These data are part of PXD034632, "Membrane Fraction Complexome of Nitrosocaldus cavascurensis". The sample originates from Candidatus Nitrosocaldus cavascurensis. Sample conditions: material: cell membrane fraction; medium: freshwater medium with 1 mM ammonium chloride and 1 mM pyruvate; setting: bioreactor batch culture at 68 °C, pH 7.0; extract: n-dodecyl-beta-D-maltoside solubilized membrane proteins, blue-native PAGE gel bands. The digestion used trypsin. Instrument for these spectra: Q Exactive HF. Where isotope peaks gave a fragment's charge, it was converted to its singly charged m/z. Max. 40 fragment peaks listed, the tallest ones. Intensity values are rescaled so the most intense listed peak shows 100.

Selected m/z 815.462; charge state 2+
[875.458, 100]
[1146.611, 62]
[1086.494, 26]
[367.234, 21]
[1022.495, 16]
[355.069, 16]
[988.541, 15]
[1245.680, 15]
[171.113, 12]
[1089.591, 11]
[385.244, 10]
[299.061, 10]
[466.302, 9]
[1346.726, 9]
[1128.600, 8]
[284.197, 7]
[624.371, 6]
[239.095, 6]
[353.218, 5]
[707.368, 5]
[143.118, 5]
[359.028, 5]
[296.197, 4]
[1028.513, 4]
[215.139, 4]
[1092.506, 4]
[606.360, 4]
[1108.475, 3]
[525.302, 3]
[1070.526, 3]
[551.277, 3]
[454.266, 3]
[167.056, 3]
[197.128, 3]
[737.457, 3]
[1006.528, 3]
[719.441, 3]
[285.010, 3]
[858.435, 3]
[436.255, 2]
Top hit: AVLTVGTLPAGVTSTSR
Confidence in the match: high
Modified residues: none | Molecular formula: C70H124N20O24 | Protein: Putative Surface associated S-layer protein (NCAV_0187, A0A2K5AP30) | Observed mass: 1628.909 Da | Specificity: one end was not made by the enzyme
Marked peaks:
143.118,a2
171.113,b2
197.128,internal LT-H2O
215.139,internal LT
284.197,b3
367.234,b4-H2O
385.244,b4
466.302,b5-H2O
551.277,y5
624.371,b7-H2O
707.368,y7
737.457,b8-H2O
858.435,y9-NH3
875.458,y9
988.541,y10
1089.591,y11
1128.600,y12-H2O
1146.611,y12
1245.680,y13
1346.726,y14